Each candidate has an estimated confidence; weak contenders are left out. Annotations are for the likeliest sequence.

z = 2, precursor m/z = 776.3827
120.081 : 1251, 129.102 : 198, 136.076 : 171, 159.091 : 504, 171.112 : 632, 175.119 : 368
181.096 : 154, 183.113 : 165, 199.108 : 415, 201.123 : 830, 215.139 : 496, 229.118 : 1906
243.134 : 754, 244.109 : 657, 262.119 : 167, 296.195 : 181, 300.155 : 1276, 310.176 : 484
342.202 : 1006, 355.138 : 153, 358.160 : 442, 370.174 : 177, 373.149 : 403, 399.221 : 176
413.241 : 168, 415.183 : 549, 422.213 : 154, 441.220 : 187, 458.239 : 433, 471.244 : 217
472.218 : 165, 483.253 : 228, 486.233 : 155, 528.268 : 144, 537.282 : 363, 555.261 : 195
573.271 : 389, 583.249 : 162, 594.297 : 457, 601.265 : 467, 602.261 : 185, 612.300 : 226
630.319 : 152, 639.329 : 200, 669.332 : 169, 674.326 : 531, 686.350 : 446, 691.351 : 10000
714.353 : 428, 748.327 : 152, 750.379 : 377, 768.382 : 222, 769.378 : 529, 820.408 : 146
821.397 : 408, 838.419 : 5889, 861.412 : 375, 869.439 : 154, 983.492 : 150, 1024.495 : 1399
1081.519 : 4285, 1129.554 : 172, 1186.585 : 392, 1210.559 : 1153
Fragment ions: 691.35: y7 | 838.42: y8 | 1081.52: y10 | 229.12: b2 | 1024.50: y9 | 300.16: int(LEG) | 120.08: immonium F | 1210.56: y11 | 342.20: b3 | 201.12: a2 | 243.13: int(LE) | 244.11: int(GW) | 415.18: int(DLEG) | 674.33: y7-NH3 | 159.09: immonium W | 215.14: int(LE-CO) | 594.30: y6 | 358.16: int(DLE) | 821.40: y8-NH3 | 373.15: int(EGW) | 861.41: b7 | 175.12: y1 | 537.28: y5 | 471.24: b4 | 370.17: int(PGSGA) | 486.23: int(LEGW) | 355.14: int(EGW-H2O) | 820.41: y8-H2O | 528.27: b5
Possible identities:
1. LDLEGWFPGSGAFR (confidence 0.99)
Modifications: none; Molecular formula: C73H102N18O20; Monoisotopic mass: 1550.7518 Da; Mass error: -0.6 ppm; Matched intensity: 80%; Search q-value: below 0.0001; Source protein: serine--tRNA ligase (NEZAVI_LOCUS10648, A0A9P0HH46); Protein positions: 455-468; Organism: Nezara viridula; Observed mass: 1550.751 Da

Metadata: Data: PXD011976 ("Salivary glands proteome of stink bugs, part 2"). Organism: Nezara viridula. The protease used was trypsin. The instrument used was Q Exactive Plus.